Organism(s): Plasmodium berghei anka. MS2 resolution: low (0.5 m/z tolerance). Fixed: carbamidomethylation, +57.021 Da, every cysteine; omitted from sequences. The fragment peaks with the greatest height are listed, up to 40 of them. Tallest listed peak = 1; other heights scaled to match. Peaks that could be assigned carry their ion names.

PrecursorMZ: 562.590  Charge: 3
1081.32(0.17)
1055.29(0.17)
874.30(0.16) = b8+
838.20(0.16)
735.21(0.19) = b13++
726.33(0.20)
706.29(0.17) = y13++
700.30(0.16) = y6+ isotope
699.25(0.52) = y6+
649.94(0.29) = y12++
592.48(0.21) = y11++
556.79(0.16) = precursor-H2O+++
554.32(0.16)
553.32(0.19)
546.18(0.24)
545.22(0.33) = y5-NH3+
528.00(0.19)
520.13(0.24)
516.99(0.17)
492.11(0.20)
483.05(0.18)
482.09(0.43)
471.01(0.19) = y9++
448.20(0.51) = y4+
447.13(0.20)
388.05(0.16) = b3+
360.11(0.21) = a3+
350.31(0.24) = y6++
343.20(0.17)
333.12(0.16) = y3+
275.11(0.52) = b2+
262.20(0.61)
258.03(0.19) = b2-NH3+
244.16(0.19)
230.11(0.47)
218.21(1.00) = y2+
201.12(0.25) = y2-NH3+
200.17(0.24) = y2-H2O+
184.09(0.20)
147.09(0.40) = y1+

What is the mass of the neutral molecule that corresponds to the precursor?
1684.748 Da, the result of (m/z minus 1.00728) times 3.

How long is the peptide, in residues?
Its length is 15 residues.

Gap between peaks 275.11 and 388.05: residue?
The difference is 112.94, which corresponds to leucine or isoleucine (L/I), residue mass 113.08.

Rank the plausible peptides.
CNIDKDGAIHNDDAK
Estimated confidence: firm, 99%